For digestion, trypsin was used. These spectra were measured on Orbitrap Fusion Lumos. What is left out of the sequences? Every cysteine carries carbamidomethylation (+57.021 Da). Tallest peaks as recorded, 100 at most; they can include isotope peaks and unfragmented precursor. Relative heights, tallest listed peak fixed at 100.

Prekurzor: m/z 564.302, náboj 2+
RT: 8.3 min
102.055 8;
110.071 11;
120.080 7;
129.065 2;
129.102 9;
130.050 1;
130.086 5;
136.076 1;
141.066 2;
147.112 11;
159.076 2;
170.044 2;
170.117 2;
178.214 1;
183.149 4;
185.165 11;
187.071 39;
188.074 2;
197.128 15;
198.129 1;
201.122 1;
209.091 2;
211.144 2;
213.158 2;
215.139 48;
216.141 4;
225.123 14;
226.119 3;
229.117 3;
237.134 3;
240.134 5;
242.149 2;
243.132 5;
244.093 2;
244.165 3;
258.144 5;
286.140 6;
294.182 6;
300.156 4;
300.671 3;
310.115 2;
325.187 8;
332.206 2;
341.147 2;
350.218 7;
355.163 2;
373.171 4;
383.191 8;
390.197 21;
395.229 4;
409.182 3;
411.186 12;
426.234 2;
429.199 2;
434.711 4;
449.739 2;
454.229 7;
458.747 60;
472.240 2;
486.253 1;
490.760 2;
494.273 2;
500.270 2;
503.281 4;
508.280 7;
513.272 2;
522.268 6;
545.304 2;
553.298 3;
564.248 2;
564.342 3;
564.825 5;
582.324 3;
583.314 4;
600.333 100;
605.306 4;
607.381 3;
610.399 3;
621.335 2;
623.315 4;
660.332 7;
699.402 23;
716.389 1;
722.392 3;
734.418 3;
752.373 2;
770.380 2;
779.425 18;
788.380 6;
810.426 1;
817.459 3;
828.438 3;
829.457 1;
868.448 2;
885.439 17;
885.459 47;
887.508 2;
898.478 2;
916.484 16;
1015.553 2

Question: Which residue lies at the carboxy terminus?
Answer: Lysine, symbol K.

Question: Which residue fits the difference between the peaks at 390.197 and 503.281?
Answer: Between the peaks lies a gap of 113.084, matching leucine or isoleucine (L/I), for which the residue mass is 113.084.

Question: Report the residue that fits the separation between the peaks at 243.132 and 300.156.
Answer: The spacing comes out at 57.024. That corresponds to glycine (G), residue mass 57.021.

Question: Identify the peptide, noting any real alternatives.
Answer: {"ELGEVPINEK": "high, 99%"}

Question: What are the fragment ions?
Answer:
- 600.333: y5
- 215.139: a2
- 885.459: y8
- 187.071: int GE
- 699.402: y6
- 390.197: y3
- 197.128: int VP
- 225.123: b2-H2O
- 411.186: b4-H2O
- 147.112: y1
- 129.102: y1-H2O
- 102.055: a1
- 325.187: int PIN
- 383.191: int GEVP
- 454.229: int PINE
- 286.140: int GEV
- 243.132: b2
- 130.086: y1-NH3
- 258.144: y2-H2O
- 583.314: y5-NH3
- 373.171: y3-NH3
- 503.281: y4
- 183.149: int PI-CO
- 300.156: b3
- 216.141: a2 13C
- 229.117: int EV
- 582.324: y5-H2O
- 300.671: y5 2+
- 828.438: y7
- 429.199: b4
- 159.076: int GE-CO
- 244.093: int NE
- 211.144: int PI
- 868.448: y8-NH3
- 188.074: int GE 13C
- 201.122: int EV-CO
- 486.253: y4-NH3
- 810.426: y7-H2O
- 198.129: int VP 13C

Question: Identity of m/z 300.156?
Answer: The peak at m/z 300.156 is b3: the first 3 residues (ELG), charge 1+.

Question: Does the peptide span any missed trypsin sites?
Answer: There are none.

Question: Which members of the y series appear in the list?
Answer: y1, y3, y4, y5, y6, y7 and y8.